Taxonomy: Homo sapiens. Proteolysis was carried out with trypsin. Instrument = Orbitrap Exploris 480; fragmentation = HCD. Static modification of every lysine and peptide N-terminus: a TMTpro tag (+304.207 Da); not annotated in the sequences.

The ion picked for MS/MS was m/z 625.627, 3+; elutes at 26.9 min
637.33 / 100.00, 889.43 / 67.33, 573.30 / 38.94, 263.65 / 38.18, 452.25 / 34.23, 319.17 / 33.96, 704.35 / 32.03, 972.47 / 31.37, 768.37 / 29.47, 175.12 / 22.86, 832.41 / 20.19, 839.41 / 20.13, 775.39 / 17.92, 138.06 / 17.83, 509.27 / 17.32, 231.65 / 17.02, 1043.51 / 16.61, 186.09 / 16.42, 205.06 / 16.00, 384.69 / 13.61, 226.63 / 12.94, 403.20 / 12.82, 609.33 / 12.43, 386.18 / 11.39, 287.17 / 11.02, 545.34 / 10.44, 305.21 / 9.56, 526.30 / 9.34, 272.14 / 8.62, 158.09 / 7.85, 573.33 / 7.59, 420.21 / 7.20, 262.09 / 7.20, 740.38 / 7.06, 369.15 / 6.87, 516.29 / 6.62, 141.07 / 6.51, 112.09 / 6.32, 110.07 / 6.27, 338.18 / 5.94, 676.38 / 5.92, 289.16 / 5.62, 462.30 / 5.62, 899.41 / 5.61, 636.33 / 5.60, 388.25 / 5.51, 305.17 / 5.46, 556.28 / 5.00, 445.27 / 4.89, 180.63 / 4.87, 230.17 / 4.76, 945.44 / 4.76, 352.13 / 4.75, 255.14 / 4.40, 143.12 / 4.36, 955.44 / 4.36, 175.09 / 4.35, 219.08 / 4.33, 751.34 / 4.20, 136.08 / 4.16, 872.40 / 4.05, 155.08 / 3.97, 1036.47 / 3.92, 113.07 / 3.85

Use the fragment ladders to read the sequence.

The precursor sits at m/z 625.627 with charge 3+, so the neutral mass is 1873.859 Da.

The y series goes from the C-terminus, and its starting value is water plus a proton (19.018):
y1 175.12: +156.10 = R
y2 289.16: +114.04 = N
y3 403.20: +114.04 = N
y4 516.29: +113.09 = L/I
y6 704.35: +188.06 = maybe G + M, or S + T; order not shown
y7 775.39: +71.04 = A
y8 832.41: +57.02 = G
y9 889.43: +57.02 = G
y10 1036.47: +147.04 = M(+15.99)
The last y ion falls 838.40 short of MH+, which corresponds to a gap, left open

b ladder (N-terminus first), start = proton (1.007):
b1 452.25: +451.24 = M(+15.99) with the terminal +304.21
b2 509.27: +57.02 = G
b3 637.33: +128.06 = Q
b4 768.37: +131.04 = M
b5 839.41: +71.04 = A

These singly charged ions give only part of the sequence: M(+15.99)GQMAM(+15.99)GGA[188.06]LNNR. Each L may be isoleucine.

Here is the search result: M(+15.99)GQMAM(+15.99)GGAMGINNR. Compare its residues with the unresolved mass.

MG accounts for the 188.06 gap (calc. 188.062).
The whole peptide comes to 1873.859 Da, against 1873.859 measured.

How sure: 99%
Peak labels:
* 637.33 = b3
* 889.43 = y9
* 452.25 = b1
* 704.35 = y6
* 972.47 = y10-CH4SO
* 768.37 = b4
* 175.12 = y1
* 832.41 = y8
* 839.41 = b5
* 775.39 = y7
* 509.27 = b2
* 1043.51 = y11-CH4SO
* 186.09 = internal-GQ
* 205.06 = internal-M(+15.99)G
* 403.20 = y3
* 609.33 = a3
* 386.18 = y3-NH3
* 305.21 = cleaved tag
* 272.14 = y2-NH3
* 158.09 = y1-NH3
* 573.33 = b3-CH4SO
* 262.09 = internal-M(+15.99)GG
* 740.38 = a4
* 516.29 = y4
* 112.09 = imm. R-NH3
* 289.16 = y2
* 556.28 = y5-NH3
* 445.27 = b2-CH4SO
* 219.08 = internal-AM(+15.99)
* 751.34 = b4-NH3
* 872.40 = y9-NH3
* 1036.47 = y10